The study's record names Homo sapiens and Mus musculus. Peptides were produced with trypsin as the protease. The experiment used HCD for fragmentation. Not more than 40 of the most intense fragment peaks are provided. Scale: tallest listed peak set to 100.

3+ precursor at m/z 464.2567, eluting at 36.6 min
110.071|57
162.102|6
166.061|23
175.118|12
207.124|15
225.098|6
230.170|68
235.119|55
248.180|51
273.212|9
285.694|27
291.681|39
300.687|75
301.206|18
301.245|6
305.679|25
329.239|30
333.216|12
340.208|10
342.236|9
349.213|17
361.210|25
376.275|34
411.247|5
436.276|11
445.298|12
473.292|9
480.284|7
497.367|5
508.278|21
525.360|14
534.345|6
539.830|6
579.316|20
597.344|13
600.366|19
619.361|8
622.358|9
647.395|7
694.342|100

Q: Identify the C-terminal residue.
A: K = lysine.

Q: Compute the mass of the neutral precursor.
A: (m/z − 1.00728) × 3 = 1389.748 Da.

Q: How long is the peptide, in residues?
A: Peptide length = 8 residues.

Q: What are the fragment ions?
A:
376.275  y1 +K[+229.1629]
600.366  y3 +HS
300.687  y3^2+
349.213  y4^2+ +P
361.210  b1 +[+229.1629]-M
508.278  b2 +F
579.316  b3 +A
694.342  b4 +D
445.298  y2-H2O
291.681  y3-H2O^2+
340.208  y4-H2O^2+
333.216  a1
480.284  a2
207.124  int PH-CO
225.098  int HS
235.119  int PH
110.071  Imm-H
230.170  whole tag

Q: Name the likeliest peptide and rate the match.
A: [+229.1629]-MFADPHSK[+229.1629]
Reliability: very strong

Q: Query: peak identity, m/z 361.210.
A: m/z 361.210: b1, the first residue (M), charge 1+.

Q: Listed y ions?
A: y1, y3 and y4.